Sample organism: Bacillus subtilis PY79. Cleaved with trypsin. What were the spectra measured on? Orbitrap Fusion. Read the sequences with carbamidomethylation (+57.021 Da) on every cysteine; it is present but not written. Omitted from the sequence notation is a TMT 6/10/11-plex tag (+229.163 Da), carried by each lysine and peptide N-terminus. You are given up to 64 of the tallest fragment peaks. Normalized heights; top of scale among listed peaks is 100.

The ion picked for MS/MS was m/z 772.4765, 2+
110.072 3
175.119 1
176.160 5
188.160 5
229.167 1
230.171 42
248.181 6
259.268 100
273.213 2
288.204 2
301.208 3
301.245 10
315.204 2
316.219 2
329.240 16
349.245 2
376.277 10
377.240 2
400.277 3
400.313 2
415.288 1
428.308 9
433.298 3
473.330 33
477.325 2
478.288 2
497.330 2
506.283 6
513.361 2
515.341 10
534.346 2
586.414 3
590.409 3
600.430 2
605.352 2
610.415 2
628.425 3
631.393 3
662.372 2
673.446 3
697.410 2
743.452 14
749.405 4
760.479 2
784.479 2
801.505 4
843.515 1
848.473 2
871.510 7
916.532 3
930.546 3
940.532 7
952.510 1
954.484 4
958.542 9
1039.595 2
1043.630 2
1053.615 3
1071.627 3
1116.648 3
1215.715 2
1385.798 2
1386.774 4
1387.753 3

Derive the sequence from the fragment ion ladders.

Precursor m/z = 772.4765, charge = 2+, neutral mass = 1542.938 Da.

The y series is read from the C-terminus and starts from water plus a proton (19.018):
y1 376.277: +357.259 = K(+229.16)
y2 473.330: +97.053 = P
y3 586.414: +113.084 = L/I
y4 673.446: +87.032 = S
y5 801.505: +128.059 = Q
y6 916.532: +115.027 = D
y8 1116.648: +200.116 = possibly L/I + S, or T + V
y9 1215.715: +99.067 = V
From the end of the y ladder to the whole peptide (MH+): 328.23 = V with the terminal +229.16

b series (read from the N-terminus; start 1.007, a proton):
b1 329.240: +328.233 = V with the terminal +229.16
b2 428.308: +99.068 = V
b3 515.341: +87.033 = S
b4 628.425: +113.084 = L/I
b5 743.452: +115.027 = D
b6 871.510: +128.058 = Q
b7 958.542: +87.032 = S
b8 1071.627: +113.085 = L/I
From: last b ion; to: whole peptide (MH+ - H2O); difference: 454.31 = possibly K(+229.16) + P

Record: peptide VVSIDQSLPK, matched; mass 1542.939 Da, calculated. The mass differences alone cannot distinguish L from I.

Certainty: 99%
Assigned peaks: 230.171: intact tag, 301.245: a1, 329.240: b1, 376.277: y1, 400.313: a2, 428.308: b2, 473.330: y2, 497.330: b3-H2O, 515.341: b3, 586.414: y3, 600.430: a4, 610.415: b4-H2O, 628.425: b4, 673.446: y4, 743.452: b5, 784.479: y5-NH3, 801.505: y5, 843.515: a6, 871.510: b6, 916.532: y6, 930.546: a7, 940.532: b7-H2O, 958.542: b7, 1043.630: a8, 1053.615: b8-H2O, 1071.627: b8, 1116.648: y8, 1215.715: y9
Likely also present: FEVGSVYTGK, 2+, precursor 772.94. Ions: 433.298: y2, 506.283: b2, 534.346: y3, 605.352: b3, 662.372: b4, 697.410: y4, 749.405: b5, 848.473: b6, 1039.595: y8